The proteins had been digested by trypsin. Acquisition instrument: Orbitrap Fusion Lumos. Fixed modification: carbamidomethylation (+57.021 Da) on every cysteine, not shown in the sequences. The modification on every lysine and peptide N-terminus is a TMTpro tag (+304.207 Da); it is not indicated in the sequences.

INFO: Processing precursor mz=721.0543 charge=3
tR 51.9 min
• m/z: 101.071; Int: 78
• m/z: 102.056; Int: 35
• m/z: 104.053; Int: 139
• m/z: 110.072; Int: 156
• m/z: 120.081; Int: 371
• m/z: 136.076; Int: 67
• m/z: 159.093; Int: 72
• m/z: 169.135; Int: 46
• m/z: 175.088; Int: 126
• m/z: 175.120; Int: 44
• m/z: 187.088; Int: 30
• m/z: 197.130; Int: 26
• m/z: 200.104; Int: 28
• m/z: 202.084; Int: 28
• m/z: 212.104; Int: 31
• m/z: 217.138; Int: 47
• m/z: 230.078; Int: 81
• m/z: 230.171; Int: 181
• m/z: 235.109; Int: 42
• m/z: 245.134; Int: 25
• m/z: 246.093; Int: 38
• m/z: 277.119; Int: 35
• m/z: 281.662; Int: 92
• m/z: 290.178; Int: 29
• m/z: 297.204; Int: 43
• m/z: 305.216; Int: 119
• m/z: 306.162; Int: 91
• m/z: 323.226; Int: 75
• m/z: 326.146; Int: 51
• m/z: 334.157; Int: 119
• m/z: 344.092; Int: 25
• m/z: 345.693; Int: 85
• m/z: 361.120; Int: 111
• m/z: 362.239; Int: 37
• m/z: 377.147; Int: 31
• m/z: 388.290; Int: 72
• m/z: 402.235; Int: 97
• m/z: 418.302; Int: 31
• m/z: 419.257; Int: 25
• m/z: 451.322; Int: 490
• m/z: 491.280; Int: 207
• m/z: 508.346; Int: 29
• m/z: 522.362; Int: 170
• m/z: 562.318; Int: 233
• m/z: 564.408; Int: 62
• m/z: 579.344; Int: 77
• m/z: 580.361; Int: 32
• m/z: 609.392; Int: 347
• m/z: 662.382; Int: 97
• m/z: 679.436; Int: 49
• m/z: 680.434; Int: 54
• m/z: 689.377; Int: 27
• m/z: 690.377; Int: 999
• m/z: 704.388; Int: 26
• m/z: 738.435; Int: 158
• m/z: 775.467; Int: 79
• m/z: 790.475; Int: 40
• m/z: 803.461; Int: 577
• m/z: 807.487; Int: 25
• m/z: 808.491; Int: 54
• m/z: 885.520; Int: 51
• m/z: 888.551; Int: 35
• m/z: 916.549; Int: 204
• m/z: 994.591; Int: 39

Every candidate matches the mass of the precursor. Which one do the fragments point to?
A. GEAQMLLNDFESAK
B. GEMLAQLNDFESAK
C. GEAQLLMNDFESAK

C; GEAQLLMNDFESAK. The b and y ions that match come to 8 for A, 6 for B and 10 for C.

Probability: 99%
Peaks accounted for: 690.38 b4; 803.46 b5; 451.32 y1; 120.08 imm. F; 609.39 y3; 562.32 b3; 491.28 b2; 916.55 b6; 522.36 y2; 738.44 y4; 104.05 imm. M; 305.22 tag ion; 361.12 int MND; 662.38 a4; 230.08 int ND; 775.47 a5; 101.07 imm. Q; 217.14 int LM-CO; 246.09 int MN; 362.24 b1; 888.55 a6; 102.06 imm. E; 277.12 int FE; 377.15 int NDF; 202.08 int ND-CO; 200.10 int AQ; 245.13 int LM